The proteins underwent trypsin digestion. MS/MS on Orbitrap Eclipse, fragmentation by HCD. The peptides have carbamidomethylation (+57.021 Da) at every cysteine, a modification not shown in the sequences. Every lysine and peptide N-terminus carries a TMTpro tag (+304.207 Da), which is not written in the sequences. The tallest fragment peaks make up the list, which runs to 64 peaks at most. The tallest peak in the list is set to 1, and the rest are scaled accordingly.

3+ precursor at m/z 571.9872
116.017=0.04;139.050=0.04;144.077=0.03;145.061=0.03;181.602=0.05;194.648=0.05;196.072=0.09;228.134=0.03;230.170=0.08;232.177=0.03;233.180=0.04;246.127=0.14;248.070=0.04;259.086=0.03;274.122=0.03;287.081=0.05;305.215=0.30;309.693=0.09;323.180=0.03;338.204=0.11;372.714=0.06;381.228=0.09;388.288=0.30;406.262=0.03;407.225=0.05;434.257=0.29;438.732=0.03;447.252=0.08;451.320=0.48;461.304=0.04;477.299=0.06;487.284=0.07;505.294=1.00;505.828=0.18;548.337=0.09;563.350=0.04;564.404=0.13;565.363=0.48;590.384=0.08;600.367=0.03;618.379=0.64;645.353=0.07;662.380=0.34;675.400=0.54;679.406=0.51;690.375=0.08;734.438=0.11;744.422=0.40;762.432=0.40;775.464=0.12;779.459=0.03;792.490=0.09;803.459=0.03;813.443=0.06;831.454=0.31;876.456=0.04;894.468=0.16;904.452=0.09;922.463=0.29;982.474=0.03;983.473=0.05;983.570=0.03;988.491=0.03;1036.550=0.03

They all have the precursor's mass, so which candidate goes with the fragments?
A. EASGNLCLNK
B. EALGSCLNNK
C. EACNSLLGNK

Choose B, EALGSCLNNK.

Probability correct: 99%
Fragment annotation: 145.061 = int(GS), 228.134 = int(LN), 246.127 = int(CL-CO), 248.070 = int(SC), 274.122 = int(CL), 305.215 = tag ion, 406.262 = a1, 434.257 = b1, 451.320 = y1, 477.299 = a2, 487.284 = b2-H2O, 505.294 = b2, 548.337 = y2-NH3, 565.363 = y2, 590.384 = a3, 600.367 = b3-H2O, 618.379 = b3, 662.380 = y3-NH3, 675.400 = b4, 679.406 = y3, 734.438 = a5, 744.422 = b5-H2O, 762.432 = b5, 775.464 = y4-NH3, 792.490 = y4, 894.468 = a6, 904.452 = b6-H2O, 922.463 = b6